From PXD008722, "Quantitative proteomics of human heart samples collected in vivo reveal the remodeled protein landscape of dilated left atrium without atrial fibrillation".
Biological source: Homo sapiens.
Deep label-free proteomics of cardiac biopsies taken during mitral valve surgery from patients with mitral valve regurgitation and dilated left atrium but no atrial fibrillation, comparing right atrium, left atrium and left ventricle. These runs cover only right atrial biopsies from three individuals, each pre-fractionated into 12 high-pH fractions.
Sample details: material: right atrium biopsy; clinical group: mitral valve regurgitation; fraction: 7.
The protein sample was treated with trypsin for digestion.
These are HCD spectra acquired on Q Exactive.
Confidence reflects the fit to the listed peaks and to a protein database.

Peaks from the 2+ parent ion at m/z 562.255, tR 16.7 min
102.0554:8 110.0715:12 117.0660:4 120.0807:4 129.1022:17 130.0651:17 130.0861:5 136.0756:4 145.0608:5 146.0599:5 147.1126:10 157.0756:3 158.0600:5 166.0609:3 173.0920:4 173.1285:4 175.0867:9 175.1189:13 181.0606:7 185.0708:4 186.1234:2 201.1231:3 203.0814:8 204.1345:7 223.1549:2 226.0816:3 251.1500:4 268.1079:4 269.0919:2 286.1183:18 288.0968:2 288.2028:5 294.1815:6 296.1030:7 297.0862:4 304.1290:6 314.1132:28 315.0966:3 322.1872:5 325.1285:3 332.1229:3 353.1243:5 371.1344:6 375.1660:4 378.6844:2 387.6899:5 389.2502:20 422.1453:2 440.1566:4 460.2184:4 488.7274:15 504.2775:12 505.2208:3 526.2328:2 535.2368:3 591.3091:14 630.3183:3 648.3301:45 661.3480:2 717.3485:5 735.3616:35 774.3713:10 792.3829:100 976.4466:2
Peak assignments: 102.0554: a_1, 117.0660: internal GS-CO, 145.0608: internal GS, 175.1189: y_1, 288.2028: y_2, 304.1290: a_2, 314.1132: b_2-H2O, 332.1229: b_2, 371.1344: b_3-H2O, 387.6899: y_8-H2O^2+, 389.2502: y_3, 488.7274: y_9-H2O^2+, 504.2775: y_4, 591.3091: y_5, 630.3183: y_6-H2O, 648.3301: y_6, 717.3485: y_7-H2O, 735.3616: y_7, 774.3713: y_8-H2O, 792.3829: y_8, 976.4466: y_9-H2O
Sequence: EW(ox)GSGSDTLR [0.75]